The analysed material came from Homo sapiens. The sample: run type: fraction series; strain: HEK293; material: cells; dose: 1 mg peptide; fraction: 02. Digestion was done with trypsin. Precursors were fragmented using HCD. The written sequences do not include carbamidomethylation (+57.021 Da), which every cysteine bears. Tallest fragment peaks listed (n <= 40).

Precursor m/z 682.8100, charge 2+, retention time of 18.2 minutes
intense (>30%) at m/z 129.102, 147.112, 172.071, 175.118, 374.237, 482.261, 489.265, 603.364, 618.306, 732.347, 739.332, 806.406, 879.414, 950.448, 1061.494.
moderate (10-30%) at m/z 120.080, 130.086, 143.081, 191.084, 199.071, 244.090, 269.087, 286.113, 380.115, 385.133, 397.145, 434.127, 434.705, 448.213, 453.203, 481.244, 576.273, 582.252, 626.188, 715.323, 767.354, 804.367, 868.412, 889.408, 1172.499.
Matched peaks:
ion	m/z
y(1)	147.112
y(3)	374.237
y(4)	489.265
y(5)	618.306
y(6)	732.347
y(7)	879.414
y(8)	950.448
b(2)	172.071
b(3)	286.113
y(1)-H2O	129.102
y(1)-NH3	130.086
y(6)-NH3	715.323
y(9)-NH3	1061.494
b(3)-NH3	269.087
b(4)-NH3	397.145
int. NE	244.090
imm. F	120.080
Rank 1: NGNQAFNEDNLK as its M+1 isotope
Confidence: 0.90
Next best: nothing close
Elemental formula: C56H86N18O22 | Calculated monoisotopic mass: 1362.6164 Da | Measured neutral mass: 1363.605 Da (M+1 peak) | Order taken from the database: N1-G2, N10-L11